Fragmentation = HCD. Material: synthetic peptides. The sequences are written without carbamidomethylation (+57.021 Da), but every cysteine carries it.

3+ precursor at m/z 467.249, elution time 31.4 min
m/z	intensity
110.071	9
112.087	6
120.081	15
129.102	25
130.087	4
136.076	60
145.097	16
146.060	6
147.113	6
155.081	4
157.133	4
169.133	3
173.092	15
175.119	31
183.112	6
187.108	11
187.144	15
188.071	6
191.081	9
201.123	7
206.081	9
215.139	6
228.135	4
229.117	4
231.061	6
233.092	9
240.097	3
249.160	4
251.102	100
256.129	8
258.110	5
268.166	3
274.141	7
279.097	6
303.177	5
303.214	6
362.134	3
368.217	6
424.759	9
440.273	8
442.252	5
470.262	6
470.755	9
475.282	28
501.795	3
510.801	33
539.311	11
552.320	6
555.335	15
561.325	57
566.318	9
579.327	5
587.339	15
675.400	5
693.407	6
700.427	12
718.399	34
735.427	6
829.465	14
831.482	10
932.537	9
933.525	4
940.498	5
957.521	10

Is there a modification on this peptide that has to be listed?
No modification to report.

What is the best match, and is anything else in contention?
DYTATIYLRQR (near certain)

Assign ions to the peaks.
112.087	R-NH3 immonium
136.076	Y immonium
145.097	internal-TA-CO
155.081	internal-TA-H2O
173.092	internal-TA
175.119	y1
187.144	internal-TI-CO
215.139	internal-TI
251.102	a2
256.129	internal-TAT-H2O
274.141	internal-TAT
279.097	b2
303.177	y2
362.134	b3-H2O
368.217	y5²⁺
424.759	y6²⁺
442.252	y3-NH3
475.282	y7²⁺
501.795	y8-H2O²⁺
510.801	y8²⁺
552.320	y9-H2O²⁺
555.335	y4-NH3
561.325	y9²⁺
718.399	y5-NH3
735.427	y5
831.482	y6-NH3
932.537	y7-NH3
Likely also present: LDDVQEIFHKR (3+), giving b2 229.117, y2 303.214, y3 440.273, y4 587.339, y5 700.427, y6 829.465, y7 957.521